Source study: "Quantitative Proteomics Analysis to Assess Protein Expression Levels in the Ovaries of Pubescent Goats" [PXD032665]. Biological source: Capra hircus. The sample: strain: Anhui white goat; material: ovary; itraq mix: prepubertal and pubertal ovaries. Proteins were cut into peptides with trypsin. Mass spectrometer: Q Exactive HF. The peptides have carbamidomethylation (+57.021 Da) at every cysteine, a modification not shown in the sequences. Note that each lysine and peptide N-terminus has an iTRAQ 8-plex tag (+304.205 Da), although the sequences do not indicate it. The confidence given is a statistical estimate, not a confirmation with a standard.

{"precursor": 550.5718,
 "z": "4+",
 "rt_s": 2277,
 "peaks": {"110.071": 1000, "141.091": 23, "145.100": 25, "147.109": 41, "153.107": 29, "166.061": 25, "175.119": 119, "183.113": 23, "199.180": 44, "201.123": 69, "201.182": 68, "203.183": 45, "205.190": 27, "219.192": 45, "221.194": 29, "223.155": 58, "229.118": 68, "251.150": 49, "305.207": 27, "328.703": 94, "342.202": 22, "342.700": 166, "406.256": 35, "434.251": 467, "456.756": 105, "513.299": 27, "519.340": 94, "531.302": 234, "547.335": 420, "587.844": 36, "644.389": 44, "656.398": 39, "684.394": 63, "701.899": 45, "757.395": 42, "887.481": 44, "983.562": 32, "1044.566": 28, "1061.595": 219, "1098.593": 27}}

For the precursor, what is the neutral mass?
2198.258 Da. Working: subtract the proton mass 1.00728 from the m/z, then multiply by 4.

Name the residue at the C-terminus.
Residue: arginine (R).

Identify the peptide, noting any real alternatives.
1. ELHIN(+0.98)LIPNKQDR (very high)

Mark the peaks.
mz,ion
110.071,imm(H)
175.119,y1
201.123,int(IN(+0.98)-CO)
223.155,int(LH-CO)
229.118,int(IN(+0.98))
251.150,int(LH)
342.202,int(IN(+0.98)L)
342.700,b3 2+
406.256,a1
434.251,b1
456.756,b5 2+
513.299,b6 2+
519.340,a2
531.302,y6 2+
547.335,b2
587.844,y7 2+
644.389,y8 2+
656.398,a3
684.394,b3
701.899,y9 2+
887.481,int(PNKQD)
1044.566,y6-NH3
1061.595,y6

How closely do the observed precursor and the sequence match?
The expected m/z is 550.5731, making the error -2.4 ppm.

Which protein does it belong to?
Histidine kinase/HSP90-like ATPase domain-containing protein (A0A8C2PHA7), residues 177 to 189 (not unique: other genes encoding it, 5).

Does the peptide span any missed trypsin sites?
The enzyme failed to cut after K10, giving a count of 1.